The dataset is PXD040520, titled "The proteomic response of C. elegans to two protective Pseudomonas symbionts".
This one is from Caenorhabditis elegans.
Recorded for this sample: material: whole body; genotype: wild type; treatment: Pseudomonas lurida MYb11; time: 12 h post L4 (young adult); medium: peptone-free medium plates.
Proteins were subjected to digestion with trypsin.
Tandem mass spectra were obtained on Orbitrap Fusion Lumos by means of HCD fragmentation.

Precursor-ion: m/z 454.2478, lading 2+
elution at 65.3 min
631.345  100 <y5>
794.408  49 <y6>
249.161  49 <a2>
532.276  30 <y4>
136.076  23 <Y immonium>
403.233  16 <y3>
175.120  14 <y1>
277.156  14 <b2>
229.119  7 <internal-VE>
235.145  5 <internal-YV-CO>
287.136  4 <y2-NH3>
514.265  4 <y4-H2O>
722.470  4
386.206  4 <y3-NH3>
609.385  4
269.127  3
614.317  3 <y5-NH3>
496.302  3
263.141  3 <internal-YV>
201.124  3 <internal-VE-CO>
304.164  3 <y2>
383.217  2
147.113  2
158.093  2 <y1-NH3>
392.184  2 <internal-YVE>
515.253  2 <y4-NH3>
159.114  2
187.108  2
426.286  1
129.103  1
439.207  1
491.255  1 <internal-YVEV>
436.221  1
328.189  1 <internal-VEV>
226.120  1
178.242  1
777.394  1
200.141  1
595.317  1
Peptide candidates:
1. IYVEVER (confidence 0.99)
Modified residues: none | Chemical formula: C41H66N10O13 | Monoisotopic mass: 906.4811 Da | Mass error: -0.0 ppm | Share of listed intensity explained: 91% | Backbone bonds with an ion: 6 of 6 | Organism: Caenorhabditis elegans | Observed mass: 906.481 Da | Stretches of unproven order: none